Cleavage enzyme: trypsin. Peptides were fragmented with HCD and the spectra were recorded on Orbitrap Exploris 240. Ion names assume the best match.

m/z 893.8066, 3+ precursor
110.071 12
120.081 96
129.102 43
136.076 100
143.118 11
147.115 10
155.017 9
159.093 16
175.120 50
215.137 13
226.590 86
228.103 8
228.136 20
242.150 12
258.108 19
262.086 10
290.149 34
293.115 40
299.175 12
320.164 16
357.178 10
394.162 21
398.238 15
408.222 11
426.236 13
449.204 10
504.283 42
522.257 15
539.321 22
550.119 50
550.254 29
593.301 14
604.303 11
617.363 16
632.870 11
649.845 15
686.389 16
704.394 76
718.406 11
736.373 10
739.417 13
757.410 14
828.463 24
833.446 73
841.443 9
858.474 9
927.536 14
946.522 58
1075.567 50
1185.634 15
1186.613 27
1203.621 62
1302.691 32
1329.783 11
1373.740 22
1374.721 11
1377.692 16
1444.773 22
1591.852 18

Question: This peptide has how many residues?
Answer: Peptide length = 25 residues.

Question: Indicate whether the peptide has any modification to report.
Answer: Modifications to report: none.

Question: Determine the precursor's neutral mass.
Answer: Taking the proton mass 1.00728 off the m/z and then multiplying by 3 gives 2678.398 Da.

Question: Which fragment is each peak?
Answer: imm. F (120.081) | a2 (129.102) | imm. Y (136.076) | y1 (175.120) | int VQ (228.136) | int AAV (242.150) | int QE (258.108) | y2 (290.149) | int YE (293.115) | int AVQ (299.175) | b3 (320.164) | int VQE (357.178) | int YET (394.162) | y7-H2O²⁺ (408.222) | int PGGTI (426.236) | b4 (449.204) | y4 (504.283) | a5 (522.257) | int PGGTIL (539.321) | b5 (550.254) | y10-H2O²⁺ (593.301) | y5 (617.363) | y6-H2O (686.389) | y6 (704.394) | y7 (833.446) | y8 (946.522) | y9 (1075.567) | y10-H2O (1185.634) | y10-NH3 (1186.613) | y10 (1203.621) | y11 (1302.691) | y12 (1373.740) | b14 (1377.692) | y13 (1444.773) | y14 (1591.852)

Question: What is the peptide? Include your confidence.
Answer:
* GVYETPGGTILFAAVQELESLTLDR	0.99

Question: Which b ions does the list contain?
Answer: b3, b4, b5 and b14.

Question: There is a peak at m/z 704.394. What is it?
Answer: The signal at m/z 704.394 corresponds to y6, namely the last 6 residues (SLTLDR), charge 1+.